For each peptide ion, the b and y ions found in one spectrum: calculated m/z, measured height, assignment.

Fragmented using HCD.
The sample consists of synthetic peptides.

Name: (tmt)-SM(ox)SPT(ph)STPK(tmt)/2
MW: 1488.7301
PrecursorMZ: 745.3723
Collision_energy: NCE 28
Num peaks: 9
376.276 70 y1
464.238 110 b2
473.328 999 y2
551.270 320 b3
574.376 120 y3
661.408 669 y4
829.336 180 b5
939.475 130 y6
1017.416 170 b7

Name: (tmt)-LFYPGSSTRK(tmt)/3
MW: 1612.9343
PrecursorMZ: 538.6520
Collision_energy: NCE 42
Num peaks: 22
266.692 30 y2^2
317.216 40 y3^2
343.254 749 b1
360.732 40 y4^2
376.276 559 y1
404.248 30 y5^2
432.759 20 y6^2
481.285 529 y7^2
490.323 999 b2
532.377 10 y2
562.817 270 y8^2
619.840 50 b9^2
636.351 270 y9^2
653.386 709 b3
807.460 160 b5
864.510 50 y6
894.492 30 b6
961.563 450 y7
981.524 20 b7
1082.572 20 b8
1124.626 90 y8
1271.695 50 y9

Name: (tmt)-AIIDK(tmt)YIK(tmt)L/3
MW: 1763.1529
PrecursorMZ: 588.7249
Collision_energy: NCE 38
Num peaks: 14
301.207 310 b1
414.291 310 b2
489.360 276 y2
500.334 103 b5^2
527.375 138 b3
561.886 999 y5^2
581.865 207 b6^2
602.444 138 y3
619.400 138 y6^2
638.407 172 b7^2
642.402 620 b4
675.942 241 y7^2
732.484 276 y8^2
765.507 103 y4

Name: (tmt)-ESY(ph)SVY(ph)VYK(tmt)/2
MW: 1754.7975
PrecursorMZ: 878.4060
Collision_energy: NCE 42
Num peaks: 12
359.213 939 b1
376.276 999 y1
446.245 569 b2
539.339 849 y2
638.407 360 y3
689.274 190 b3
776.307 400 b4
875.375 370 b5
881.437 200 y4
980.506 50 y5
1067.538 70 y6
1118.405 160 b6

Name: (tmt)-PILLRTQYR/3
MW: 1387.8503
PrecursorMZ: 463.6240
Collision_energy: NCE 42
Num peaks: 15
175.119 739 y1
327.223 60 b1
338.182 150 y2
362.198 30 y5^2
411.792 100 b5^2
418.741 40 y6^2
440.307 999 b2
462.316 40 b6^2
466.241 130 y3
475.283 80 y7^2
526.345 100 b7^2
531.825 60 y8^2
553.391 440 b3
567.289 360 y4
666.475 70 b4

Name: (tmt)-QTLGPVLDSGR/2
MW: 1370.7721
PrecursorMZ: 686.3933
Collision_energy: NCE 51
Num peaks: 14
175.119 729 y1
232.140 120 y2
319.172 999 y3
358.229 779 b1
434.199 60 y4
459.276 559 b2
547.283 30 y5
572.361 200 b3
629.382 589 b4
646.352 10 y6
726.435 30 b5
743.405 20 y7
800.426 20 y8
825.503 20 b6

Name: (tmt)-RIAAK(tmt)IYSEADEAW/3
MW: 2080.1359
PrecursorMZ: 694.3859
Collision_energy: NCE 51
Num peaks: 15
193.639 140 b1^2
205.097 999 y1
250.181 10 b2^2
276.134 170 y2
386.271 430 b1
499.355 100 b2
499.847 320 b5^2
556.389 120 b6^2
570.393 50 b3
637.921 110 b7^2
641.430 350 b4
681.437 50 b8^2
745.958 50 b9^2
781.477 30 b10^2
838.990 50 b11^2

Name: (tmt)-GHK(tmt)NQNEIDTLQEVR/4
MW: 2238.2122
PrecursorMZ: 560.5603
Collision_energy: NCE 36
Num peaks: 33
175.119 250 y1
212.629 110 b2^2
261.174 20 b3^3
266.148 10 y4^2
274.187 370 y2
287.192 40 b1
299.189 230 b4^3
322.690 30 y5^2
341.875 360 b5^3
379.889 689 b6^3
391.258 330 b3^2
403.230 210 y3
422.903 889 b7^3
424.251 60 b2
448.279 470 b4^2
460.598 50 b8^3
487.269 20 y8^2
498.940 130 b9^3
512.309 400 b5^2
531.289 719 y4
532.623 10 b10^3
569.330 559 b6^2
633.851 999 b7^2
644.373 320 y5
690.393 110 b8^2
745.420 500 y6
747.907 360 b9^2
798.431 110 b10^2
860.447 989 y7
973.531 230 y8
983.523 40 b13^2
1102.574 50 y9
1216.617 30 y10

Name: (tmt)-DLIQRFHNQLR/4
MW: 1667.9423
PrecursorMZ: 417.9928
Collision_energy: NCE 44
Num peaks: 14
175.119 360 y1
288.203 110 y2
334.185 20 y5^2
345.197 999 b1
416.262 70 y3
428.266 210 b5^2
458.281 350 b2
501.800 20 b6^2
530.305 100 y4
549.799 20 y8^2
571.365 100 b3
667.363 20 y5
699.424 40 b4
814.432 20 y6

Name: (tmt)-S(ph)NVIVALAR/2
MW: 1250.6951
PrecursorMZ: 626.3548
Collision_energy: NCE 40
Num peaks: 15
175.119 999 y1
246.156 110 y2
359.240 90 y3
397.169 150 b1
430.277 180 y4
511.211 30 b2
529.346 210 y5
610.280 220 b3
642.430 230 y6
723.364 200 b4
741.498 100 y7
822.432 100 b5
855.541 160 y8
893.469 110 b6
1006.554 20 b7

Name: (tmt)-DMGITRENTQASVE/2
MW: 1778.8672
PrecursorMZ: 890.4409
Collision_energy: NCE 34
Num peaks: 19
148.060 160 y1
247.129 130 y2
345.197 999 b1
476.238 100 b2
516.771 60 b7^2
533.257 130 y5
573.792 50 b8^2
624.316 60 y11^2
646.343 230 b4
688.346 410 b10^2
723.864 330 b11^2
747.391 90 b5
767.380 729 b12^2
816.914 220 b13^2
1134.539 40 y10
1247.623 70 y11
1304.644 90 y12
1375.684 40 b10
1435.685 360 y13

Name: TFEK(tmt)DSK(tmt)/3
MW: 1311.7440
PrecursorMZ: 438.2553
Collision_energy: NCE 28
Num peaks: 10
249.123 150 b2
368.216 30 b4^2
376.276 130 y1
378.166 20 b3
425.729 10 b5^2
463.308 160 y2
468.300 400 y4^2
532.821 999 y5^2
578.335 170 y3
606.355 80 y6^2

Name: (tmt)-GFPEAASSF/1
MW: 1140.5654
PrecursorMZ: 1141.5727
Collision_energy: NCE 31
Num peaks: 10
287.192 290 b1
434.260 999 b2
531.313 50 b3
660.355 679 b4
708.320 240 y7
731.393 589 b5
802.430 500 b6
855.388 50 y8
889.462 310 b7
976.494 250 b8